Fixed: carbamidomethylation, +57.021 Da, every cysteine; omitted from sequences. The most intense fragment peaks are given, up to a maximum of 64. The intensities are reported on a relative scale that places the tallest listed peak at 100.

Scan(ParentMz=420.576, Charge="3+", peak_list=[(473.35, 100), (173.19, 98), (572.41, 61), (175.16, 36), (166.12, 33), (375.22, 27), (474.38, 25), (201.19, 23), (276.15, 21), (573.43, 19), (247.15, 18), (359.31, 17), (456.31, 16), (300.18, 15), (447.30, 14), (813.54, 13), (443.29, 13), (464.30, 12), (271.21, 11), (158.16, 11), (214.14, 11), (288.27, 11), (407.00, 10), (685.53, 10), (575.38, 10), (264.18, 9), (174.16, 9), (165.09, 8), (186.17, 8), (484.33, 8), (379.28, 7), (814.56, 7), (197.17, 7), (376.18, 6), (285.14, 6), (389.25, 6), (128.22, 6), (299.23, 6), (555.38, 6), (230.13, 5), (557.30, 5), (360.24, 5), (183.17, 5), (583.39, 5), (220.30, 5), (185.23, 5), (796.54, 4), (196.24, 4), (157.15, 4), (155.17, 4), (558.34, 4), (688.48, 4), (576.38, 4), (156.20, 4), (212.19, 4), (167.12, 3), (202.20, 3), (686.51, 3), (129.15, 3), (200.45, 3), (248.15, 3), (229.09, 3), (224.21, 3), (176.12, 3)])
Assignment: SIVM[+15.9949]QIVNALR
Estimated probability: 0.99
Modified residues: oxidation on M4
Share of listed intensity explained: 64%
Cleavages seen: 9 of 10
Protein: Serine/threonine-protein kinase tousled-like 1 (TLK1, Q9UKI8)
Species: Homo sapiens
Residues the ladder does not order: S1-I2
Assignments:
y4	473.35
a2	173.19
y5	572.41
y1	175.16
y4 isotope	474.38
b2	201.19
y5 isotope	573.43
y3	359.31
y4-NH3	456.31
b3	300.18
b4	447.30
y7	813.54
y2-NH3	271.21
y1-NH3	158.16
y2	288.27
y6	685.53
b5	575.38
y7 isotope	814.56
b5-H2O	557.30
y3 isotope	360.24
b2-H2O	183.17
y7-NH3	796.54
y1-H2O	157.15
b6	688.48
b5 isotope	576.38
y6 isotope	686.51

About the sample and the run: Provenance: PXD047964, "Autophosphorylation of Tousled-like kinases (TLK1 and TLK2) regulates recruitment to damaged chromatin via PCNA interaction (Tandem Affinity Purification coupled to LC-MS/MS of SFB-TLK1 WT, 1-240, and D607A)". This one is from Homo sapiens. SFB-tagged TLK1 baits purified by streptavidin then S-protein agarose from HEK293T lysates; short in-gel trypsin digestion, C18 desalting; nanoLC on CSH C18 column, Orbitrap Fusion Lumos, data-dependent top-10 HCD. Recorded for this sample: strain: HEK293T; material: cells; treatment: tandem affinity purification with SFB-TLK1 bait; extract: streptavidin and S-protein affinity purified complexes. Enzyme: trypsin. The measurements were made on Orbitrap Fusion Lumos. MS2 resolution: low (0.5 m/z tolerance).